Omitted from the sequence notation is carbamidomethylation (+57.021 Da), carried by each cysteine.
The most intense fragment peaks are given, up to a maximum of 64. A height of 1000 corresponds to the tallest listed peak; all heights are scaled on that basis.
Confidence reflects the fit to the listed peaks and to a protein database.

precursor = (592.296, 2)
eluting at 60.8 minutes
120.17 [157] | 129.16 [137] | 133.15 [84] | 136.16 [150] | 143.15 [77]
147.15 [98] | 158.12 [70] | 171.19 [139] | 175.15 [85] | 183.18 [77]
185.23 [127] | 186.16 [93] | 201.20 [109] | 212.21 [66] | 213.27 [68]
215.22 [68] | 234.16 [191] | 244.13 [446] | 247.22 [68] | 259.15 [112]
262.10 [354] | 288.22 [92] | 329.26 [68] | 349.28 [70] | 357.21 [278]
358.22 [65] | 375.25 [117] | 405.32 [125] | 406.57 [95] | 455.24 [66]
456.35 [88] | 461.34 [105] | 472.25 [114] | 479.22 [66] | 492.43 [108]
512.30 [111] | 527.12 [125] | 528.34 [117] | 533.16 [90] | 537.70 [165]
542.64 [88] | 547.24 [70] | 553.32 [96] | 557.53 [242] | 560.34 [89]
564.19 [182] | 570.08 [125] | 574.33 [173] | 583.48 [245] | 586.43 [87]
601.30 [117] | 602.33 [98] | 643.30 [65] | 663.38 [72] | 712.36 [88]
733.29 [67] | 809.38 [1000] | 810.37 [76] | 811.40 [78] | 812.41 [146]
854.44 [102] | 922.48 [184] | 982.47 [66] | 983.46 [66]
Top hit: CTIPSIYMAK
Match probability: 0.99
Other contenders: nothing close
Explained intensity: 47%
Cleavages seen: 6 of 9
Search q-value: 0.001
Measured neutral mass: 1182.577 Da
Ion assignments: 129.16 is y1-H2O | 133.15 is a1 | 136.16 is imm Y | 147.15 is y1 | 234.16 is a2 | 244.13 is b2-H2O | 262.10 is b2 | 349.28 is y3 | 357.21 is b3-H2O | 358.22 is b3-H2O iso1 | 375.25 is b3 | 405.32 is y7²⁺ | 455.24 is b4-NH3 | 472.25 is b4 | 512.30 is y4 | 583.48 is parent-H2O²⁺ | 712.36 is y6 | 809.38 is y7 | 810.37 is y7 iso1 | 922.48 is y8

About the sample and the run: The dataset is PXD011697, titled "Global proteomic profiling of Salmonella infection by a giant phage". Taxon: Salmonella phage SPN3US. Sample details: material: cells; medium: M9CA medium with glucose. Digestion of the proteins employed trypsin. Instrument = Orbitrap Fusion Lumos. Fragment m/z values are accurate only to about 0.5.